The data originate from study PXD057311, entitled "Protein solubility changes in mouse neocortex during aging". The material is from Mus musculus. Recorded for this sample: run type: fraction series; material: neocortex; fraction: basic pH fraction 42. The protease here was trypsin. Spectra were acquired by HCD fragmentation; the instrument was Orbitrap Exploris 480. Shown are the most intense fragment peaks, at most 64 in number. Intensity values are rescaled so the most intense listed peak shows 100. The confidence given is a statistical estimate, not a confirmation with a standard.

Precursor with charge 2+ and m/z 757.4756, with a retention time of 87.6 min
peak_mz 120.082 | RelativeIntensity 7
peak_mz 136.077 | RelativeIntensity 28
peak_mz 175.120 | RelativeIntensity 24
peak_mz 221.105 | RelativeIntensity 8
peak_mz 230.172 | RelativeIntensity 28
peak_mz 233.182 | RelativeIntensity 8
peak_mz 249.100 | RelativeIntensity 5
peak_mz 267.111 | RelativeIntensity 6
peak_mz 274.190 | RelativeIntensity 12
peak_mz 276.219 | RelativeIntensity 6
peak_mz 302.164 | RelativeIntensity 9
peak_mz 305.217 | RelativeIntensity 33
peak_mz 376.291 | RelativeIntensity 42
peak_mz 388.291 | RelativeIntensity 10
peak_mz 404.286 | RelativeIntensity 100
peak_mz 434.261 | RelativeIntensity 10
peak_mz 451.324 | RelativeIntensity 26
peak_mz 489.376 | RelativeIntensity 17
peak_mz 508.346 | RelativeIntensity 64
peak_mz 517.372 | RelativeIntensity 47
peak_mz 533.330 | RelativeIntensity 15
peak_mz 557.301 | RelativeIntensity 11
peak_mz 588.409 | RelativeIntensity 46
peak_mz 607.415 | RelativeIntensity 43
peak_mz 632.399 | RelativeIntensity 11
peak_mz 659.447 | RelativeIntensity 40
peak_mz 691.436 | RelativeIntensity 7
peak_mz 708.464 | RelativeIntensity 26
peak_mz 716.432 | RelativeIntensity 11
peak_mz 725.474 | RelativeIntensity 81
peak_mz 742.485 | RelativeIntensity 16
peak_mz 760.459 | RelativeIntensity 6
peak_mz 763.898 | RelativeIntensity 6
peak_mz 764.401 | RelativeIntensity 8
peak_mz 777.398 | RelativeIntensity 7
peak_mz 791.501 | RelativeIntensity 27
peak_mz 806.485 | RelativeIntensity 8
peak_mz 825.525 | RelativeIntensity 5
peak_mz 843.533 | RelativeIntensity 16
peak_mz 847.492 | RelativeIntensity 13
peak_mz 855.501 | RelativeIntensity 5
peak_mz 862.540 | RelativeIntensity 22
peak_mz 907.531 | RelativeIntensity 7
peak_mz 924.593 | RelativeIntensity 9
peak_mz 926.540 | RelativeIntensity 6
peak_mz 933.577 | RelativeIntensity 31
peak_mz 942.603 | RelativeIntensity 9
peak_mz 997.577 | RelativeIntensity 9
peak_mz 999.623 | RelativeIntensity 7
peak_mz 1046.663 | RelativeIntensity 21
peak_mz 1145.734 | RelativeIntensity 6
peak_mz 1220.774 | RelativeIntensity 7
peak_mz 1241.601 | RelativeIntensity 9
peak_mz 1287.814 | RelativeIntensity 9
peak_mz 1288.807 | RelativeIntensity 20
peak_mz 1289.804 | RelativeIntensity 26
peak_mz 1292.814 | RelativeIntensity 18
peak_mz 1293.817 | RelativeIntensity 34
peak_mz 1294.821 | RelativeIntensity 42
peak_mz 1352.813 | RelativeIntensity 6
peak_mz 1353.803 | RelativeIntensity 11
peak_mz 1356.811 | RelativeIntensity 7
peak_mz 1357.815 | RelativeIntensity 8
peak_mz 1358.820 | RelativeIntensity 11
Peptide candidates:
1. [TMTpro]-VIAAM[Oxidation]TVGK[TMTpro] (very strong)
Precursor error: +11.3 ppm
Bonds covered: 8 of 8
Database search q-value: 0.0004
From protein: AP-2 complex subunit beta (Ap2b1, Q9DBG3)
Position in protein: 37-45
Species: Mus musculus
Residues the ladder does not order: none
Peak assignments: tag ion (305.217), a1 (376.291), b1 (404.286), y1 (451.324), a2 (489.376), y2 (508.346), b2 (517.372), b3 (588.409), y3 (607.415), b4 (659.447), y4-NH3 (691.436), y4 (708.464), prec-CH4SO++ (725.474), b5-CH4SO (742.485), y5-CH4SO (791.501), b5 (806.485), b6-CH4SO (843.533), y5 (855.501), y6-CH4SO (862.540), b6 (907.531), y6 (926.540), y7-CH4SO (933.577), b7-CH4SO (942.603), y7 (997.577), b8-CH4SO (999.623), y8-CH4SO (1046.663)